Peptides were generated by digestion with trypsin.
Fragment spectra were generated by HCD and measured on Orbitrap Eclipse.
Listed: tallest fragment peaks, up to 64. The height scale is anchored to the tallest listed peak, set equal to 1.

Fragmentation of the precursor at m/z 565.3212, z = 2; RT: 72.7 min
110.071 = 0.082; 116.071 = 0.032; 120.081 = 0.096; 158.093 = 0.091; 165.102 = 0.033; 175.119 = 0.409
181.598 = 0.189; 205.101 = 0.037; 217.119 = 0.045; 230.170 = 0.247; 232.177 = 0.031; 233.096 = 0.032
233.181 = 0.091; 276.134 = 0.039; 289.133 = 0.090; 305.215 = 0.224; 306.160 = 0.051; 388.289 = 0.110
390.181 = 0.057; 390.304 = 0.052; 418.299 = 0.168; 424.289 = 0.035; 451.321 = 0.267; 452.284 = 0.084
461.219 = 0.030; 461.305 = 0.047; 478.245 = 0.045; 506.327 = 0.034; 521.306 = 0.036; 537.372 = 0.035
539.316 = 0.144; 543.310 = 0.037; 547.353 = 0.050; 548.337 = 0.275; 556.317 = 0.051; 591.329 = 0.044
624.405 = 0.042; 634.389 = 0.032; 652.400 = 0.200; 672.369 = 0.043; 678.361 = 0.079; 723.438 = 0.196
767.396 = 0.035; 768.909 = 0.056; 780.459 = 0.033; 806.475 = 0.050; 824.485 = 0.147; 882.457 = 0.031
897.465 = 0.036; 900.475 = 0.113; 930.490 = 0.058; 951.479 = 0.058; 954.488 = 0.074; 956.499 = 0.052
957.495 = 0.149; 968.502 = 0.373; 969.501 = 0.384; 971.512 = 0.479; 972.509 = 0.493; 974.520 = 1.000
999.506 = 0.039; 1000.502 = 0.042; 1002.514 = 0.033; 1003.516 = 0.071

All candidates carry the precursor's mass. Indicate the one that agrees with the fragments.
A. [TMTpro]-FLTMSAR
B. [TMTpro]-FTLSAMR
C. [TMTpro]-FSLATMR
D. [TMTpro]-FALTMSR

Choice C ([TMTpro]-FSLATMR). The counts of b and y ions that match are 3 for A, 5 for B, 10 for C and 3 for D.

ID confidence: confident
Identified fragments:
175.119,y(1)
306.160,y(2)
478.245,y(4)
591.329,y(5)
678.361,y(6)
452.284,b(1)
539.316,b(2)
652.400,b(3)
723.438,b(4)
824.485,b(5)
158.093,y(1)-NH3
289.133,y(2)-NH3
390.181,y(3)-NH3
461.219,y(4)-NH3
521.306,b(2)-H2O
634.389,b(3)-H2O
806.475,b(5)-H2O
424.289,a(1)
624.405,a(3)
556.317,parent-H2O++
120.081,immonium F
305.215,tag ion